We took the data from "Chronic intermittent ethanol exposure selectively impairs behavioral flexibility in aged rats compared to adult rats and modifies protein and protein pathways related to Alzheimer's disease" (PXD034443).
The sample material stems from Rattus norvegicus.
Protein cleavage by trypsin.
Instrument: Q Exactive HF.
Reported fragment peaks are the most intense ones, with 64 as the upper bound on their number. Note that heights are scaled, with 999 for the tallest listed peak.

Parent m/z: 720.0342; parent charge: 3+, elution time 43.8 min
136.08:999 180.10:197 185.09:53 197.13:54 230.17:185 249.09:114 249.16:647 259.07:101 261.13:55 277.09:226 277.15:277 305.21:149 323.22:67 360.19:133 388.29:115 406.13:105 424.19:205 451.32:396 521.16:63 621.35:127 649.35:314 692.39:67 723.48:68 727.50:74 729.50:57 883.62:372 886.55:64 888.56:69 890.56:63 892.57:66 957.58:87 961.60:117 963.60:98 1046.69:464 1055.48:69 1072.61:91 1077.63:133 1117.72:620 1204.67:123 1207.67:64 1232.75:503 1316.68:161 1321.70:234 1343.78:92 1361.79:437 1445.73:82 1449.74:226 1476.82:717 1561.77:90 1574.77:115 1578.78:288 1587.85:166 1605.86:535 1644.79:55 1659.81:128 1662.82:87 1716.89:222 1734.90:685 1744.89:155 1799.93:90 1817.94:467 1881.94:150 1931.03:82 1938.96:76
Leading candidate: YLM(+15.99)EEDEDAYK(+304.21)K(+304.21) - secure
Modifications: oxidation on M3, a TMTpro tag on K11 and a TMTpro tag on K12
Elemental formula: C83[13C]14H150N16[15N]4O32S
Theoretical neutral mass: 2157.0797 Da
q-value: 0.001
Precursor neutral mass: 2157.081 Da
Residues the ladder does not order: Y1-L2
Ion assignments: immonium Y = 136.08 | y7 = 1476.82 | y9 = 1734.90 | a2 = 249.16 | y4 = 1117.72 | y8 = 1605.86 | y5 = 1232.75 | y10-CH4SO = 1817.94 | y3 = 1046.69 | y6 = 1361.79 | y1 = 451.32 | y2 = 883.62 | b2 = 277.15 | internal M(+15.99)E = 277.09 | y9-H2O = 1716.89 | b3 = 424.19 | y8-H2O = 1587.85 | y10 = 1881.94 | cleaved tag = 305.21 | b3-CH4SO = 360.19 | internal M(+15.99)E-CO = 249.09 | internal M(+15.99)EE = 406.13 | internal M(+15.99)E-H2O = 259.07 | y6-H2O = 1343.78 | y11-CH4SO = 1931.03 | internal M(+15.99)EED = 521.16 | internal LM(+15.99) = 261.13